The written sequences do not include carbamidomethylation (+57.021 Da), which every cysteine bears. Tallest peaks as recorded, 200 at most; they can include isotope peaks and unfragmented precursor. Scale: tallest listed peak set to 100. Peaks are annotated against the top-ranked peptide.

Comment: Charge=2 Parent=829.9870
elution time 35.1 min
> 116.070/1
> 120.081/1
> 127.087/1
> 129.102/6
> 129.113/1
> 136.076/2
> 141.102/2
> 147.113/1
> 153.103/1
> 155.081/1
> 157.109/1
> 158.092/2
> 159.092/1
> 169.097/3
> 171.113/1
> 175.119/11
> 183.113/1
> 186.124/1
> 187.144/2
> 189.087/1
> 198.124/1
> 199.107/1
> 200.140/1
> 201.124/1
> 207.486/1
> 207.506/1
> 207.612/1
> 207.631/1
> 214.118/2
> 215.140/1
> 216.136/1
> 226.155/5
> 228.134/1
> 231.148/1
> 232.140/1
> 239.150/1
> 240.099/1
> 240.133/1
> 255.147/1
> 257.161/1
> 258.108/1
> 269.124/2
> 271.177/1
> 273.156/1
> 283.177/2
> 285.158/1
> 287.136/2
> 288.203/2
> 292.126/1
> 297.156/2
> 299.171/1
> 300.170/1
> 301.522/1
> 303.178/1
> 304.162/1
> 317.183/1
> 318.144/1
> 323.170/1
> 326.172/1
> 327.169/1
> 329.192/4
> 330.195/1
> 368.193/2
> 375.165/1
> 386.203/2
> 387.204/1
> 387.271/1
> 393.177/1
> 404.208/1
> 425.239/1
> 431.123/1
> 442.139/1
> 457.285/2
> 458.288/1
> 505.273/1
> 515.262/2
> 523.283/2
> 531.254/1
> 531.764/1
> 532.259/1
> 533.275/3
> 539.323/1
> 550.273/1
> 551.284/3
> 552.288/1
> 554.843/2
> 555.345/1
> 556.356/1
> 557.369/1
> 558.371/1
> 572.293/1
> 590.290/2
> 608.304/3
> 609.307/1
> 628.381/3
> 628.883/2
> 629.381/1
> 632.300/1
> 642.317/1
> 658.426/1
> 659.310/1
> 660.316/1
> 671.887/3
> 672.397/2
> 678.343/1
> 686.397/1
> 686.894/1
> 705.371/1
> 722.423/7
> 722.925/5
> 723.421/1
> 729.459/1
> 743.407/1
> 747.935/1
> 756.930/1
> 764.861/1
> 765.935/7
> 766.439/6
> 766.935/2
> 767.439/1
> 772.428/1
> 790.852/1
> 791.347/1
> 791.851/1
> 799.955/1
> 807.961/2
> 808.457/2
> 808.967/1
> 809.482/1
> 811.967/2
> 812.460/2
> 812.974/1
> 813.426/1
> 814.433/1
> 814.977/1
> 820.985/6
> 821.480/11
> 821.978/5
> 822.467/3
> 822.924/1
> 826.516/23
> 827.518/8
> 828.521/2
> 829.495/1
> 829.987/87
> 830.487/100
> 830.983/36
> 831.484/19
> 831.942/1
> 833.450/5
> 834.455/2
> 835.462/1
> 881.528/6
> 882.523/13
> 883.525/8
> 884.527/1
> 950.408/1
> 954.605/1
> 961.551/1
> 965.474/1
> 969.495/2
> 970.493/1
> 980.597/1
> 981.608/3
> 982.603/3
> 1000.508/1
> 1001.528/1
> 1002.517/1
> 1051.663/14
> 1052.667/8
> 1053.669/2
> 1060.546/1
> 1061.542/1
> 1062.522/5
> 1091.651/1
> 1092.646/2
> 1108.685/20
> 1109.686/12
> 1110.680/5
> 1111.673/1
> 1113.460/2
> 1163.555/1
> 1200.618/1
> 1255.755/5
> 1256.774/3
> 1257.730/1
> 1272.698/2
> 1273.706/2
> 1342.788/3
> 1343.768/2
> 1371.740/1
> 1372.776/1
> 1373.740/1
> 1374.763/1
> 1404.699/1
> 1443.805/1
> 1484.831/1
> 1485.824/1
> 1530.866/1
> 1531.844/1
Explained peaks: 175.119 y(1), 288.203 y(2), 387.271 y(3), 658.426 y(6), 729.459 y(7), 826.516 y(8), 954.605 y(9), 1051.663 y(10), 1108.685 y(11), 554.843 y(11)^2, 1255.755 y(12), 628.381 y(12)^2, 1342.788 y(13), 671.887 y(13)^2, 722.423 y(14)^2, 1530.866 y(15), 765.935 y(15)^2, 216.136 b(2), 317.183 b(3), 551.284 b(5), 608.304 b(6), 833.450 b(8), 1272.698 b(13), 1484.831 b(15), 157.109 y(1)-H2O, 158.092 y(1)-NH3, 271.177 y(2)-NH3, 809.482 y(8)-NH3, 1091.651 y(11)-NH3, 756.930 y(15)-H2O^2, 198.124 b(2)-H2O, 199.107 b(2)-NH3, 299.171 b(3)-H2O, 386.203 b(4)-H2O, 533.275 b(5)-H2O, 590.290 b(6)-H2O, 820.985 precursor-H2O^2, 821.480 precursor-NH3^2, 829.987 precursor^2, 127.087 int GP-CO, 141.102 int PA-CO, 155.081 int GP, 169.097 int PA, 171.113 int GL, 189.087 int ST, 226.155 int PK, 283.177 int GPK, 327.169 int PATG, 393.177 int TSFG, 539.323 int PATGLV, 120.081 immonium F, 129.113 immonium R, 387.204 b(4)-H2O 13C, 552.288 b(5) 13C, 555.345 y(11)^2 13C, 609.307 b(6) 13C, 628.883 y(12)^2 13C, 629.381 y(12)^2 13C2, 722.925 y(14)^2 13C, 723.421 y(14)^2 13C2, 766.439 y(15)^2 13C, 766.935 y(15)^2 13C2, 767.439 y(15)^2 13C3, 821.978 precursor-NH3^2 13C, 827.518 y(8) 13C, 828.521 y(8) 13C2, 830.487 precursor^2 13C, 830.983 precursor^2 13C2, 831.484 precursor^2 13C3, 834.455 b(8) 13C, 835.462 b(8) 13C2, 1052.667 y(10) 13C, 1053.669 y(10) 13C2, 1109.686 y(11) 13C, 1110.680 y(11) 13C2, 1273.706 b(13) 13C, 1485.824 b(15) 13C
First choice: KSTSFGPKPATGLVLR 99%
Modified residues: none
Chemical formula: C75H127N21O21
Explained intensity: 73%
Cleavages seen: 13 of 15
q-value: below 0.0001
Protein's organism: Streptomyces peucetius
Precursor neutral mass: 1657.959 Da
Residues whose order the peaks leave open: T11-L13
Further peaks fit a co-eluting peptide: VGGATYQVPVEVKPGR (2+, m/z 828.96): 214.118 b(3), 232.140 y(2), 285.158 b(4), 329.192 y(3), 457.285 y(4), 556.356 y(5), 1443.805 y(13)

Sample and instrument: Origin (species): Streptomyces peucetius subsp. caesius. Protein cleavage by trypsin. Note that the data were acquired on Q Exactive HF with HCD fragmentation.